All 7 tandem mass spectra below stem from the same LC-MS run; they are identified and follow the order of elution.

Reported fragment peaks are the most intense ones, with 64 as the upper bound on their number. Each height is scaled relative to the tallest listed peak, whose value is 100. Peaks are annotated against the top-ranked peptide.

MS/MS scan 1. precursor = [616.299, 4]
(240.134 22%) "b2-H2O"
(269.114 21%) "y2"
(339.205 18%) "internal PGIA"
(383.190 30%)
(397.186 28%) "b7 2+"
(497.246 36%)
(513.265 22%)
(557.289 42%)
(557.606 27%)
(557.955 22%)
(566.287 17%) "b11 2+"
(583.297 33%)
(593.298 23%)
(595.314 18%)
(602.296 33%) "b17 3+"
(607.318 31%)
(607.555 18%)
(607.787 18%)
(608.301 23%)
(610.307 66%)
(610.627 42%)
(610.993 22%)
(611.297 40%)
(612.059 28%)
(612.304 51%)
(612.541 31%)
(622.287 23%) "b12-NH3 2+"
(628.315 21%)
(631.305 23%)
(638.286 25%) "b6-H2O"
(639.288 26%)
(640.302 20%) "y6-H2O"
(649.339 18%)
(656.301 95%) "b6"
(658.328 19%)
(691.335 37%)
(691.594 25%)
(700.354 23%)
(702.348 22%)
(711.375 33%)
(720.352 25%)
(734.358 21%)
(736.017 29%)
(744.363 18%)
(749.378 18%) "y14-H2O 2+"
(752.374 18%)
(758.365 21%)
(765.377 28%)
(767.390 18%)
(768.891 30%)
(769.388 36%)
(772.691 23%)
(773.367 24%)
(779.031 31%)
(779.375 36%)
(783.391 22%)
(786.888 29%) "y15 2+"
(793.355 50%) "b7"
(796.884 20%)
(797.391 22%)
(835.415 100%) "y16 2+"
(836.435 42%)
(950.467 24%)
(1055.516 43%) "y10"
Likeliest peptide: KESSSHHPGIAEFPSRGKSSSYS
Confidence: 90%

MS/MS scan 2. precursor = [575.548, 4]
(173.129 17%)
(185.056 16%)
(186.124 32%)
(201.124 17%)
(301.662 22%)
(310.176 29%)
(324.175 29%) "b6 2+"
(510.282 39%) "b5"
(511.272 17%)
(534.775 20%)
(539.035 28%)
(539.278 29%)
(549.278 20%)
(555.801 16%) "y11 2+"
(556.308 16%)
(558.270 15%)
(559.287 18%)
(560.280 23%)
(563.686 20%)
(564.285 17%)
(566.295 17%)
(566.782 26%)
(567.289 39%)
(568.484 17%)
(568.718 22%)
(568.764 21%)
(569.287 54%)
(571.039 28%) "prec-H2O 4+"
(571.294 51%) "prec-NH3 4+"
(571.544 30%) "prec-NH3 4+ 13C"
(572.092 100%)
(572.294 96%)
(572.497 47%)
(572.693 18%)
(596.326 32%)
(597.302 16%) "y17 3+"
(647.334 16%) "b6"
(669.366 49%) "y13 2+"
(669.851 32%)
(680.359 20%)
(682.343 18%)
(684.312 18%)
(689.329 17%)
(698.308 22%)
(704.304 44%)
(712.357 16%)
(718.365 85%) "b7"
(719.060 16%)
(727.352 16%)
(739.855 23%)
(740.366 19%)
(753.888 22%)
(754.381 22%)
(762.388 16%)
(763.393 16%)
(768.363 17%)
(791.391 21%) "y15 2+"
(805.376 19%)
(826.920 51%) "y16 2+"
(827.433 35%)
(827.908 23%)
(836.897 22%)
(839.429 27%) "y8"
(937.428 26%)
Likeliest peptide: QRPGAHAEDARGTLPGRVPADQ
Confidence: 90%

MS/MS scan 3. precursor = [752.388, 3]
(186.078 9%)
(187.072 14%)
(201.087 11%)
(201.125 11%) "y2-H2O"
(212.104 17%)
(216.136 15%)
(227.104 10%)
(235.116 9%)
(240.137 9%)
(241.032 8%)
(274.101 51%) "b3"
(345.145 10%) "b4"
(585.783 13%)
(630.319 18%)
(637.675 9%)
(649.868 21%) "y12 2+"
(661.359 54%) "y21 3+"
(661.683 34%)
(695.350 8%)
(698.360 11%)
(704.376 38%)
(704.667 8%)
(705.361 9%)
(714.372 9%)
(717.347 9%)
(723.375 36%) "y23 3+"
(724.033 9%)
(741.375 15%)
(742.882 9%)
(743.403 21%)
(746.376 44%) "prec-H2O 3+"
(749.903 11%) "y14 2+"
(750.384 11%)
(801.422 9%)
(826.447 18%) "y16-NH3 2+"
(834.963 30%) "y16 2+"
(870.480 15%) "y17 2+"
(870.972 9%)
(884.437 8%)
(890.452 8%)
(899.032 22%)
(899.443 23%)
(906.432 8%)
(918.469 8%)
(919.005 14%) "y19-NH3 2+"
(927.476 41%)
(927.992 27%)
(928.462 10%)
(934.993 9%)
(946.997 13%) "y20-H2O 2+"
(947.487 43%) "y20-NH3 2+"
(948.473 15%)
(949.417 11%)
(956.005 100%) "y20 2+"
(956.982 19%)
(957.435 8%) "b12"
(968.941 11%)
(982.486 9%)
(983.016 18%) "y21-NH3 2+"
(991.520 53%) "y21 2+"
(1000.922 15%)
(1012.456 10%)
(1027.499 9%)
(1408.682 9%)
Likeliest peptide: SGEAGGGAGLAEAPRASERGVRLS
Confidence: 90%

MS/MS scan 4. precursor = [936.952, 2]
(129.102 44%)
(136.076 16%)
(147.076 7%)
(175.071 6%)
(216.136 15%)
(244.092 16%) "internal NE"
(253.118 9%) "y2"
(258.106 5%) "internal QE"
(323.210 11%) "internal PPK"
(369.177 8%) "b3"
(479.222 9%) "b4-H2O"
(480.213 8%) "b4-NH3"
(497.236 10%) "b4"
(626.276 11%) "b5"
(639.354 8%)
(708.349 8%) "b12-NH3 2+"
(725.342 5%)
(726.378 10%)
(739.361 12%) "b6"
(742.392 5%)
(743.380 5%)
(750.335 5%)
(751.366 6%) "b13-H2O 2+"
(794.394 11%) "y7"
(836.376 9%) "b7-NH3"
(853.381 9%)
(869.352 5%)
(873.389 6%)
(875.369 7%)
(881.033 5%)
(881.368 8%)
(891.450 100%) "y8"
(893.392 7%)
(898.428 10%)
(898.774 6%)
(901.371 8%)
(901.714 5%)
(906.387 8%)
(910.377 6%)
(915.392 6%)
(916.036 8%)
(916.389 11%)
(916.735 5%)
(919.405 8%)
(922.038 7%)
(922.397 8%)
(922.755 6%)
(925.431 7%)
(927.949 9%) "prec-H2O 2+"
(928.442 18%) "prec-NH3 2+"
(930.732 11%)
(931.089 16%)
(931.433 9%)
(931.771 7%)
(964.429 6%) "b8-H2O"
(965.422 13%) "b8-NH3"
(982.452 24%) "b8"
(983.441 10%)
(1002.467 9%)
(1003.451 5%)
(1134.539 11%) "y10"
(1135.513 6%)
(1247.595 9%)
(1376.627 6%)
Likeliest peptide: (-17.03)-QEKQELNEPPKQSTSF
Confidence: 90%

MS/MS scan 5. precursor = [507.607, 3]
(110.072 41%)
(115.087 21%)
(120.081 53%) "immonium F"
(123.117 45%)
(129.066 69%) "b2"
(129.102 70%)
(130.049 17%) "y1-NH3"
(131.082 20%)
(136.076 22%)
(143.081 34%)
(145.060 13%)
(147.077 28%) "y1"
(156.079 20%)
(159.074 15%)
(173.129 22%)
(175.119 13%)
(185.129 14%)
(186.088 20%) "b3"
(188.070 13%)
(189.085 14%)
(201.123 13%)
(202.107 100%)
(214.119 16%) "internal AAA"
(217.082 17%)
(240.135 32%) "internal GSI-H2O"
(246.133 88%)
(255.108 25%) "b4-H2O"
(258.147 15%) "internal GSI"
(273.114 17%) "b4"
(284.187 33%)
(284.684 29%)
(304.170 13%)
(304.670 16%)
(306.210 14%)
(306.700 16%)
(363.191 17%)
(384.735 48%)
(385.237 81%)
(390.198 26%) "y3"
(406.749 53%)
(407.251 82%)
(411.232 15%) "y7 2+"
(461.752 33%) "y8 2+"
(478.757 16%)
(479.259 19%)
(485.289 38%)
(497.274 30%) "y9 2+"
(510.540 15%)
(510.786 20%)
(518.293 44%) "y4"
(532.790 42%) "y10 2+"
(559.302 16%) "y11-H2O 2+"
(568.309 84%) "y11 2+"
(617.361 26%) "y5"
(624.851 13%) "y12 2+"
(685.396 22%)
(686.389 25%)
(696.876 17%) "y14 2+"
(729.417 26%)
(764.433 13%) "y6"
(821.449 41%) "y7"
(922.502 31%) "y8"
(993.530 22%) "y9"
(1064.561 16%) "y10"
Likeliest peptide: GAGSIAAATGFVKKDQ
Confidence: 99%

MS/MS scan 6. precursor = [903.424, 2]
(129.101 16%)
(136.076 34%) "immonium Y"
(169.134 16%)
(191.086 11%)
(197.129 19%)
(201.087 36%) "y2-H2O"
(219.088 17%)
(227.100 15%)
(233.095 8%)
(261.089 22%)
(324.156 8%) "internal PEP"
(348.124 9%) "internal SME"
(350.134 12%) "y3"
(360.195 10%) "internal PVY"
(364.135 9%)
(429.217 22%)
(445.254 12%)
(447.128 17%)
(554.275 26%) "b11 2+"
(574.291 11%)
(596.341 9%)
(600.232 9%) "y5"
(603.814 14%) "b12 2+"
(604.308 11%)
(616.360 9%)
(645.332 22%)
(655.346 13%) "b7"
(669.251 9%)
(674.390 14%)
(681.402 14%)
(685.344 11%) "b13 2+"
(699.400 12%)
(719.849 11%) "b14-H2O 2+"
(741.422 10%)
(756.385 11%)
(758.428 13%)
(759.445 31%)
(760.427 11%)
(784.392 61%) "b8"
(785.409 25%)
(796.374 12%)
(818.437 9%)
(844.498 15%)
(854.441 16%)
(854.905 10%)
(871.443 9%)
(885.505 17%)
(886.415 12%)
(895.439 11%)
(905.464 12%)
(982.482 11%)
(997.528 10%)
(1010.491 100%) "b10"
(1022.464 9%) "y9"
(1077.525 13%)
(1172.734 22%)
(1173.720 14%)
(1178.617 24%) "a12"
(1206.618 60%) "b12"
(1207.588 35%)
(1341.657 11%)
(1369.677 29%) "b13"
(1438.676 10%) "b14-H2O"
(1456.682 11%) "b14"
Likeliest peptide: RGPVSGTEPEPVYSMEA
Confidence: 90%

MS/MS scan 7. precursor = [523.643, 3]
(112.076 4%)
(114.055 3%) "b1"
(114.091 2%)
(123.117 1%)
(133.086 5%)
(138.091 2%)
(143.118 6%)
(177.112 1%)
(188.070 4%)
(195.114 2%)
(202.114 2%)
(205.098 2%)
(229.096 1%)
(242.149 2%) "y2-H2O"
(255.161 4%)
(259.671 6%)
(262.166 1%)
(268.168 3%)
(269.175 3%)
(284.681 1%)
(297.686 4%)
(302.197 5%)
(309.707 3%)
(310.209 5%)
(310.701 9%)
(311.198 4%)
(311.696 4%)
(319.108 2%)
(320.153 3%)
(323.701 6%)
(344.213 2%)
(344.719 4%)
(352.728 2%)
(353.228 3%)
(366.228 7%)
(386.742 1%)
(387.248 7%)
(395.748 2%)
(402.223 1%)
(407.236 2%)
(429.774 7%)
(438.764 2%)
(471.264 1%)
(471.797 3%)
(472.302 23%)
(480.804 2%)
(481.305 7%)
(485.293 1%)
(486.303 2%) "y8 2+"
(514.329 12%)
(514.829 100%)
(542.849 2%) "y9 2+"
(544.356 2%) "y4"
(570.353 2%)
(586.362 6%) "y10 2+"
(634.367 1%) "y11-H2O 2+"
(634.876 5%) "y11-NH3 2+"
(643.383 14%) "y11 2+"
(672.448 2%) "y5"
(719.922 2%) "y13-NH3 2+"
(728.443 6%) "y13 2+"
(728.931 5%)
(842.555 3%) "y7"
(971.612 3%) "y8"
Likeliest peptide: (+42.01)-AGLNSLEAVKRKIQ
Confidence: 90%

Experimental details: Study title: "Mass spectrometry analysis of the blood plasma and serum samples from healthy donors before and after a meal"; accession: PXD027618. organism=Homo sapiens. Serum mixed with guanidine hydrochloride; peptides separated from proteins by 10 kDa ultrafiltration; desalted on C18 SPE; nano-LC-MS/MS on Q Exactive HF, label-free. Recorded for this sample: material: blood serum; clinical group: healthy; extract: endogenous peptides (below 10 kDa ultrafiltrate, C18 desalted). Note that the peptides were measured with no protease digestion. The peptides were measured on Q Exactive HF.